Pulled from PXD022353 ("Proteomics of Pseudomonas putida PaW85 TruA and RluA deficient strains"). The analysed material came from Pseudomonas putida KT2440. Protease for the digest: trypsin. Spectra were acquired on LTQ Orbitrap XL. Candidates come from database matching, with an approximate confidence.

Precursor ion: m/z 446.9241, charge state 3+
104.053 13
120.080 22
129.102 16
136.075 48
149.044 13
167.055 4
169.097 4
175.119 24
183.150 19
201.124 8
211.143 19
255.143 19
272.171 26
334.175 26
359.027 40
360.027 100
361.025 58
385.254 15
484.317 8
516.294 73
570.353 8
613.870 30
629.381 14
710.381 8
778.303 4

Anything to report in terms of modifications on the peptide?
No, none to report.

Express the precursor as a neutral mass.
1337.750 Da, where the mass equals 3 times (m/z − 1.00728).

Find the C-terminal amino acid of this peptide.
R (arginine).

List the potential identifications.
GKTLFYIMLPR [99%]

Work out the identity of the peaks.
516.294 -> y4, 136.075 -> immonium Y, 272.171 -> y2, 175.119 -> y1, 120.080 -> immonium F, 211.143 -> LP internal, 183.150 -> LP-CO internal, 255.143 -> y2-NH3, 385.254 -> y3, 629.381 -> y5, 104.053 -> immonium M, 710.381 -> b6, 169.097 -> b2-NH3